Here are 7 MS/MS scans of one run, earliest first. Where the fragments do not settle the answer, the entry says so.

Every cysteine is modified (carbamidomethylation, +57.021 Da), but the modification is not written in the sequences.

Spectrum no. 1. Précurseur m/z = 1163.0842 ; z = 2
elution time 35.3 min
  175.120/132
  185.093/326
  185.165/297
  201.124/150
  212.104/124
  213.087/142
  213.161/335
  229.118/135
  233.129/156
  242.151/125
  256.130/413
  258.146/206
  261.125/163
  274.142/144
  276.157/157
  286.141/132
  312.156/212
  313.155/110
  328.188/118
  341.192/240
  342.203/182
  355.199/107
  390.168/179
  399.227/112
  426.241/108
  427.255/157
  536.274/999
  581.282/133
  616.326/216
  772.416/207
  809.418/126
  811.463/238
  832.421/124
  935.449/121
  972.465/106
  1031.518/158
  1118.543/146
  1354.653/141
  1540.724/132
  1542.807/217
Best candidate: TTAIGIDLGTTYSCVGVFQHGK
Match confidence: 90%
Also possible: n/a
Formula: C102H161N27O33S
Precursor mass error: +2.9 ppm
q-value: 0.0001
Taxon: Cavia porcellus
Neutral mass: 2324.154 Da
Ions assigned: 256.130 = b(3)-H2O+; 185.093 = b(2)-H2O+; 341.192 = y(3)+; 616.326 = y(5)+; 772.416 = y(7)+; 342.203 = internal IDL; 1031.518 = y(9)+; 1118.543 = y(10)+; 274.142 = b(3)+; 286.141 = internal GID; 1540.724 = y(14)+; 242.151 = internal AIG; 399.227 = internal IGID; 426.241 = b(5)-H2O+

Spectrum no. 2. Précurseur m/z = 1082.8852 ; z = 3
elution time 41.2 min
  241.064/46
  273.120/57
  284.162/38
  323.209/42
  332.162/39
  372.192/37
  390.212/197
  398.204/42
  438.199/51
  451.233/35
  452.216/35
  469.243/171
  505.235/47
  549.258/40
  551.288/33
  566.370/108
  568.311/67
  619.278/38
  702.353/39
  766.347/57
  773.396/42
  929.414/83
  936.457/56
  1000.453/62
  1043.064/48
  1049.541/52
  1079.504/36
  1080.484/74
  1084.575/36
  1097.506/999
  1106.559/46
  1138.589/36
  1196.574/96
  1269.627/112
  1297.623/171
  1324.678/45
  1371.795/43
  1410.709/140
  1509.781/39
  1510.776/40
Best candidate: MKEIAEAYLGYPVSNAVITVPAYFNDSQR
Match confidence: 99%
Also possible: n/a
Formula: C147H224N36O45S
Precursor mass error: +8.3 ppm
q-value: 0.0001
Neutral mass: 3245.634 Da
Ions assigned: 1097.506 = y(9)+; 390.212 = y(3)+; 1297.623 = y(11)+; 469.243 = internal PVSNA; 1410.709 = y(12)+; 1269.627 = b(11)+; 1196.574 = y(10)+; 929.414 = y(7)+; 1080.484 = y(9)-NH3+; 568.311 = internal PVSNAV; 1000.453 = y(8)+; 273.120 = internal SNA; 766.347 = y(6)+; 936.457 = b(8)+; 1049.541 = b(9)+; 505.235 = y(4)+; 1106.559 = b(10)+; 398.204 = internal PVSN; 773.396 = b(7)+; 549.258 = y(9)++; 1510.776 = y(13)+ isotope; 332.162 = internal PAY; 702.353 = b(6)+; 1509.781 = y(13)+; 619.278 = y(5)+; 284.162 = internal PVS; 372.192 = internal VSNA; 1079.504 = y(9)-H2O+

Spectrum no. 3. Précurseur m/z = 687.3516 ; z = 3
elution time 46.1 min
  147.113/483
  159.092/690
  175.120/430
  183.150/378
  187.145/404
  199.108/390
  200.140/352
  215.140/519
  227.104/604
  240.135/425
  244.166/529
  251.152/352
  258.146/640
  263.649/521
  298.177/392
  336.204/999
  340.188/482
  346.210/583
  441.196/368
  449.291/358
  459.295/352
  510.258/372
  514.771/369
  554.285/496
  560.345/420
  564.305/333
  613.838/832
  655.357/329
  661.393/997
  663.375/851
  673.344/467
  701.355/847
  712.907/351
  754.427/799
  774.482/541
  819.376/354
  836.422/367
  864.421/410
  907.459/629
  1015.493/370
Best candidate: RHPYFYAPELLYYAEK
Match confidence: 90%
Also possible: n/a
Formula: C101H138N22O25
Precursor mass error: +6.1 ppm
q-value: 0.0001
Neutral mass: 2059.033 Da
Ions assigned: 701.355 = b(5)+; 258.146 = y(2)-H2O+; 554.285 = b(4)+; 147.113 = y(1)+; 864.421 = b(6)+; 510.258 = y(4)+; 514.771 = y(8)++; 836.422 = a(6)+

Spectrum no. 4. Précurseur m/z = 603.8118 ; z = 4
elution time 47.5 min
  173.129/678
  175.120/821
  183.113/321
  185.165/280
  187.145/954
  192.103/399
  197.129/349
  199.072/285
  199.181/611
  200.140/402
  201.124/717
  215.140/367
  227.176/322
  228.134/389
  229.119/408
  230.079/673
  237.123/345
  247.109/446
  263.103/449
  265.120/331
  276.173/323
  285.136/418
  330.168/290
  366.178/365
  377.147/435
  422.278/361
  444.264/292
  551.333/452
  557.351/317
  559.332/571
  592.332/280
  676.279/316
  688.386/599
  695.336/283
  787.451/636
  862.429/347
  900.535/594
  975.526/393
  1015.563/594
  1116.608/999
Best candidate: YTVGGSEIFDNLTDLVEHFKK
Match confidence: 90%
Also possible: n/a
Formula: C110H166N26O35
Precursor mass error: +7.1 ppm
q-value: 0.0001
Taxon: Cavia porcellus
Neutral mass: 2411.218 Da
Ions assigned: 1116.608 = y(9)+; 787.451 = y(6)+; 688.386 = y(5)+; 900.535 = y(7)+; 1015.563 = y(8)+; 559.332 = y(4)+; 247.109 = b(2)-H2O+; 377.147 = internal FDN; 366.178 = internal VEH; 422.278 = y(3)+; 237.123 = a(2)+; 265.120 = b(2)+; 330.168 = internal SEI

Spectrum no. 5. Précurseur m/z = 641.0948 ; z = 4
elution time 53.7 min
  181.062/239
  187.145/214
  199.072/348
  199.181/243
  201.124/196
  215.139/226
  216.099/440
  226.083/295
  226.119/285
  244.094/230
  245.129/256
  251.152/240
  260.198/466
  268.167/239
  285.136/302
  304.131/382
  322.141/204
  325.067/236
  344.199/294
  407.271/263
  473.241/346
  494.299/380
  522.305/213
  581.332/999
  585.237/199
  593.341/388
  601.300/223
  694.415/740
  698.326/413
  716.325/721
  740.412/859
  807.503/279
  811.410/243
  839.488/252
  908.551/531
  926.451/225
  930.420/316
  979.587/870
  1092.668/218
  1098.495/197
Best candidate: NEDGQFHLIDGDKIATLISSFLK
Match confidence: 90%
Also possible: n/a
Formula: C115H181N29O37
Precursor mass error: +12.8 ppm
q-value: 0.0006
Taxon: Cavia porcellus
Neutral mass: 2560.350 Da
Ions assigned: 581.332 = y(5)+; 979.587 = y(9)+; 694.415 = y(6)+; 908.551 = y(8)+; 260.198 = y(2)+; 216.099 = a(2)+; 304.131 = internal SSF-H2O; 494.299 = y(4)+; 285.136 = internal FH; 226.083 = b(2)-H2O+; 807.503 = y(7)+; 407.271 = y(3)+; 251.152 = internal HL; 244.094 = b(2)+; 215.139 = internal TL; 1092.668 = y(10)+; 187.145 = internal TL-CO; 322.141 = internal SSF; 201.124 = internal IS

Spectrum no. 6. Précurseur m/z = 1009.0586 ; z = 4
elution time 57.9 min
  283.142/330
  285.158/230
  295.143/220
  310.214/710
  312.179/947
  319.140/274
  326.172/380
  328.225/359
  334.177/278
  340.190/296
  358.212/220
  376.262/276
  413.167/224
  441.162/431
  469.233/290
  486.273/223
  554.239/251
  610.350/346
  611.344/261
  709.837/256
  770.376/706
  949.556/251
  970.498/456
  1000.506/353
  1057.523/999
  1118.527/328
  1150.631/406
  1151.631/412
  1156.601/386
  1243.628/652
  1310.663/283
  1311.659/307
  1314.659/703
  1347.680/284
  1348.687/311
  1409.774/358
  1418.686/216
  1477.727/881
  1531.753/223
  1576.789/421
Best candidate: IITIPPFLAYGEAGDGKDIPGQASLVFDVVLLDLHNPK
Match confidence: 60%
Also possible: n/a
Neutral mass: 4032.205 Da
Ions assigned: 310.214 = b(3)-H2O+; 328.225 = b(3)+; 1409.774 = y(12)+; 949.556 = y(8)+; 358.212 = y(3)+

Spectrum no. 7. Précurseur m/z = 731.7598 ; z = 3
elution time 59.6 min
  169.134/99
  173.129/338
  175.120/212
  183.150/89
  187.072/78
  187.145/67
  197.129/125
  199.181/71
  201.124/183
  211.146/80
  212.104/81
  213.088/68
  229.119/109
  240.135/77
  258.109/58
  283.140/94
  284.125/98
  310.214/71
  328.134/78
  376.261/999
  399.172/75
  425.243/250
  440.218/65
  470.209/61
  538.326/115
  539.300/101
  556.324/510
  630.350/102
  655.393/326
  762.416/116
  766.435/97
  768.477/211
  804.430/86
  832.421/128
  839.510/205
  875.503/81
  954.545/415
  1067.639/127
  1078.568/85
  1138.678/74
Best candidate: SISTSLPVLDLIDAIVPNAVR
Match confidence: 90%
Also possible: n/a
Formula: C98H169N25O31
Precursor mass error: +7.3 ppm
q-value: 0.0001
Taxon: Cavia porcellus
Neutral mass: 2192.258 Da
Ions assigned: 556.324 = y(5)+; 954.545 = y(9)+; 173.129 = a(2)+; 655.393 = y(6)+; 425.243 = internal PVLD; 175.120 = y(1)+; 768.477 = y(7)+; 839.510 = y(8)+; 201.124 = b(2)+; 1067.639 = y(10)+; 197.129 = internal PV; 538.326 = internal PVLDL; 229.119 = internal LD; 539.300 = y(5)-NH3+; 169.134 = internal PV-CO; 283.140 = internal PNA; 183.150 = internal LP-CO; 212.104 = internal PN; 211.146 = internal LP; 187.072 = internal DA; 310.214 = internal LPV

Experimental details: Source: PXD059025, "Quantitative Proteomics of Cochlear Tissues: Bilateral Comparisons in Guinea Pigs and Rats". The study's record names Rattus norvegicus and Cavia porcellus. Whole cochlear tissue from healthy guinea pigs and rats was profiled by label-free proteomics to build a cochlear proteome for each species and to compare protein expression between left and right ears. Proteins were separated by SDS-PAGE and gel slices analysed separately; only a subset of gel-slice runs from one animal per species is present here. Conditions of this sample: run type: fraction series; material: cochlea (whole tissue); health: healthy; extract: SDS-PAGE in-gel trypsin digest; fraction: gel slice 4. Digest: trypsin. Acquisition: HCD on Q Exactive.